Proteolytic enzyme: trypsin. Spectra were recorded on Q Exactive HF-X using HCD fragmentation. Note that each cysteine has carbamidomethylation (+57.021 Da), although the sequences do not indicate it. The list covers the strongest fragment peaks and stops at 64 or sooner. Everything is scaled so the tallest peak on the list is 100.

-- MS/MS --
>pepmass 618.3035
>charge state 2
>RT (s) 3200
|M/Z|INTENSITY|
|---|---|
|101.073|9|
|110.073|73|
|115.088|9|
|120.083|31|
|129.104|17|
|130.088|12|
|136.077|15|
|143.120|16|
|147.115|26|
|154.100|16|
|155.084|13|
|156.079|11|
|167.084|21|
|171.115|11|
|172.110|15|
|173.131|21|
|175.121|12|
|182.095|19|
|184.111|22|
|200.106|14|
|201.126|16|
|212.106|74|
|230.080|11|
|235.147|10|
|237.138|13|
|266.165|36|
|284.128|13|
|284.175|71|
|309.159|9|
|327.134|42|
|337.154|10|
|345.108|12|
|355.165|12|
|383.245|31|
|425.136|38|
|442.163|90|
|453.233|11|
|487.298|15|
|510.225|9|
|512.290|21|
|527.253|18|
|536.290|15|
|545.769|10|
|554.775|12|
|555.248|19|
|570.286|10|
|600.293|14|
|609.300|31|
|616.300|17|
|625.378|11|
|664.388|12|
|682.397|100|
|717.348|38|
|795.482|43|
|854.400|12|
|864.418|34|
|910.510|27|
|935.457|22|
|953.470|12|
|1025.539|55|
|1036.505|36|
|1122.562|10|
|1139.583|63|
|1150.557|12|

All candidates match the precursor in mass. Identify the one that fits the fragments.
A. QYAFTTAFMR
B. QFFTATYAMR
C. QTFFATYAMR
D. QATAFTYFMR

D, namely QATAFTYFMR. b and y ions matched to peaks: 3 for A, 1 for B, 1 for C and 8 for D.

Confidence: 99%
Identified fragments: 175.12 = y1, 453.23 = y3, 616.30 = y4, 717.35 = y5, 864.42 = y6, 935.46 = y7, 1036.51 = y8, 200.11 = b2, 182.10 = b2-H2O, 284.13 = b3-NH3, 355.17 = b4-NH3, 101.07 = a1, 172.11 = a2, 609.30 = parent-H2O 2+, 120.08 = immonium F, 136.08 = immonium Y